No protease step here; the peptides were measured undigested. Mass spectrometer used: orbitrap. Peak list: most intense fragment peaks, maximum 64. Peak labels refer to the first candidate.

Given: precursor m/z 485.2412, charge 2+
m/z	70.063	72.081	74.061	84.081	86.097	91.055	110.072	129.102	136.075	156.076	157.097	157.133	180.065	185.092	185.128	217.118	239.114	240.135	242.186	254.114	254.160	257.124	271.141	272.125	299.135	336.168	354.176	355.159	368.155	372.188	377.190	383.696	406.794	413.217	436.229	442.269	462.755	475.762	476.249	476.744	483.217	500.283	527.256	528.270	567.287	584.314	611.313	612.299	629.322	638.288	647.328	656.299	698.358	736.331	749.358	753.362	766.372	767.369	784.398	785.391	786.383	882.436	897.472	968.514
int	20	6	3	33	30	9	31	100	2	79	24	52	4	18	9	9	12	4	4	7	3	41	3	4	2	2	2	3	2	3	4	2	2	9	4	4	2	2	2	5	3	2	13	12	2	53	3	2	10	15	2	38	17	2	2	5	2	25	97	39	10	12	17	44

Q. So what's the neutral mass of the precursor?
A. 968.468 Da; that is (m/z − 1.00728) times 2.

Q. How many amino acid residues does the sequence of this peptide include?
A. 9 residues in total.

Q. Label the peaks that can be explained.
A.
y2 +PT	217.118
y5 +PRN	584.314
y6 +N	698.358
y7 +S	785.391
y8 +P	882.436
b2 +SP	185.092
b3 +S	272.125
b5 +NP	483.217
b7 +RN	753.362
b7^2	377.190
y5-NH3	567.287
y7-H2O	767.369
b3-H2O	254.114
b4-H2O	368.155
b7-NH3	736.331
a2	157.097
PSN internal	299.135
P immonium	70.063
T immonium	74.061

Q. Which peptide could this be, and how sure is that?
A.
1) SPSNPRNPT	99%
Probable co-eluting peptide: ALKENGVTH (2+, m/z 484.76): y1 156.076, b2 185.128, y2 257.124, y4 413.217, b4 442.269, y5 527.256, y6 656.299, y7 784.398, y8 897.472